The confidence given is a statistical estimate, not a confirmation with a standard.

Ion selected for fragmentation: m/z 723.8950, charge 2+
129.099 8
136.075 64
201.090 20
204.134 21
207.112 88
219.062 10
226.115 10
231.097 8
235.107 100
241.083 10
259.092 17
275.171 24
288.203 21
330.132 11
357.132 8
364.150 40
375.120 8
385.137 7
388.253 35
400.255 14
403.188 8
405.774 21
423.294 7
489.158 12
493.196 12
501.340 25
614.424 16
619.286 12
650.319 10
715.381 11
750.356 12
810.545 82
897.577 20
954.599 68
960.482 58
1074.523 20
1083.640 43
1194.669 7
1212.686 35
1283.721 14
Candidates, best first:
#1 YAEEGSPVIILAGK [99%]
Formula: C66H107N15O21 | Theoretical neutral mass: 1445.7766 Da | Bonds covered: 11 of 13 | From protein: Cytoplasmic aconitate hydratase (HPBE_LOCUS6365, A0A3P8ATS3) | Taxon: Heligmosomoides polygyrus | Measured neutral mass: 1445.775 Da | Order not fixed by the main ion series: P7-V8, G13-K14
Labelled peaks: {"b2": 235.107, "a2": 207.112, "y8": 810.545, "y10": 954.599, "imm(Y)": 136.075, "y11": 1083.640, "b3": 364.150, "y12": 1212.686, "y4": 388.253, "y5": 501.340, "y3": 275.171, "y2": 204.134, "y8^2": 405.774, "y9": 897.577, "internal EE": 259.092, "y6": 614.424, "y13": 1283.721, "b4": 493.196, "precursor-NH3^2": 715.381, "internal AEE": 330.132, "internal EE-H2O": 241.083, "internal EE-CO": 231.097, "internal PVII": 423.294, "y12-H2O": 1194.669}

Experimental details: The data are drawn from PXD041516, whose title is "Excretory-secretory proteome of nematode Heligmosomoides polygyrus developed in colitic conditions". The sample was prepared from Heligmosomoides polygyrus bakeri. The study compares the excretory-secretory proteins of Heligmosomoides polygyrus bakeri fourth-stage larvae, males and females, that developed in mice with dextran sulphate sodium-induced colitis or in untreated control mice. Larvae were collected six days after infection, cultured by sex, and their secreted proteins identified by LC-MS/MS. Sample conditions: material: excretory-secretory products; time: L4 stage (6 days post infection). The digestion used trypsin. Spectra were acquired on LTQ Orbitrap Elite.